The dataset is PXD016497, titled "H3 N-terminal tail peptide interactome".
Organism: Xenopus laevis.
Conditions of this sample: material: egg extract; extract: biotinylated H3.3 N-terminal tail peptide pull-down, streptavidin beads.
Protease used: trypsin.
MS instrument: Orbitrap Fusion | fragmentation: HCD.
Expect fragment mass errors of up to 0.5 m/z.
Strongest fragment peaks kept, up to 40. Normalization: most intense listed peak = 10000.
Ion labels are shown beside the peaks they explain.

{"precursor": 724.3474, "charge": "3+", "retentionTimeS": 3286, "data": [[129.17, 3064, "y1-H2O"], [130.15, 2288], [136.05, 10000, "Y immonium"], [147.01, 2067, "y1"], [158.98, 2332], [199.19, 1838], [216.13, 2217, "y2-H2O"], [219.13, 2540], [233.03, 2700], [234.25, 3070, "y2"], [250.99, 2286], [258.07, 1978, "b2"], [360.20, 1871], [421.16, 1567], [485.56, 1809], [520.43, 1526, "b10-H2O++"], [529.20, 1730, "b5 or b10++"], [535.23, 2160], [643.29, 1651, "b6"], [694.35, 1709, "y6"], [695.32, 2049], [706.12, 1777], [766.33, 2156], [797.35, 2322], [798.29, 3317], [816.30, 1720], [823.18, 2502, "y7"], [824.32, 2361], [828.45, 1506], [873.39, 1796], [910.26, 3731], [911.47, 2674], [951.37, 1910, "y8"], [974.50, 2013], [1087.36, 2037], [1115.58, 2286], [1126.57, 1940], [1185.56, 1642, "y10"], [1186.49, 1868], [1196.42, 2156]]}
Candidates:
* QETVANSQQAYQEAFEISK: 0.99
PTMs: none | Monoisotopic mass: 2170.0178 Da | Mass error: +1.2 ppm | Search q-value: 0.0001 | Protein's organism: Xenopus laevis